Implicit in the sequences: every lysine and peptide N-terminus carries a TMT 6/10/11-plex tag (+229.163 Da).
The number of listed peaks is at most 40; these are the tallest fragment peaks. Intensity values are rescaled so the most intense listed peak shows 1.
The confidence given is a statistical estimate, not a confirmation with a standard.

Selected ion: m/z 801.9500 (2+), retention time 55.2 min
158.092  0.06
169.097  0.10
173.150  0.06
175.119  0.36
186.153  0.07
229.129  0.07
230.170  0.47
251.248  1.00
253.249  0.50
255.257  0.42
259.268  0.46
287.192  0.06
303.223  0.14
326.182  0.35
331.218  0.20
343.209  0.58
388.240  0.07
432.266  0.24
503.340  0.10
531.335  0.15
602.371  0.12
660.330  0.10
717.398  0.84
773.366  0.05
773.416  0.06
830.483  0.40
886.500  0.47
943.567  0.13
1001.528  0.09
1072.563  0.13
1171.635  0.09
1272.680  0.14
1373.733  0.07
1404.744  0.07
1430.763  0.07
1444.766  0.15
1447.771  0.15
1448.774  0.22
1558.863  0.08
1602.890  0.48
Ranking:
- TTVADLISTEPAR, firm, 99%
Mods: only the fixed ones | Elemental formula: C66[13C]4H120N17[15N]O24 | Calculated monoisotopic mass: 1601.8827 Da | Share of listed intensity explained: 63% | Species: Pisum sativum
Fragment ions: 717.398 b(5) | 343.209 y(3) | 1602.890 precursor | 886.500 y(8) | 230.170 cleaved tag | 830.483 b(6) | 175.119 y(1) | 326.182 y(3)-NH3 | 432.266 b(2) | 331.218 b(1) | 531.335 b(3) | 303.223 a(1) | 1272.680 y(12) | 1072.563 y(10) | 943.567 b(7) | 602.371 b(4) | 660.330 y(6) | 169.097 internal PA | 503.340 a(3) | 1171.635 y(11) | 1001.528 y(9) | 229.129 y(2)-NH3 | 158.092 y(1)-NH3 | 773.416 y(7)

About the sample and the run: Species of origin: Lathyrus oleraceus subsp. oleraceus. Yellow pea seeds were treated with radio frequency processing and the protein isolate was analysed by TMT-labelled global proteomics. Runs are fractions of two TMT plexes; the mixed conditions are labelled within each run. Conditions of this sample: material: seed protein isolate. Protein cleavage by trypsin. Spectra from Q Exactive.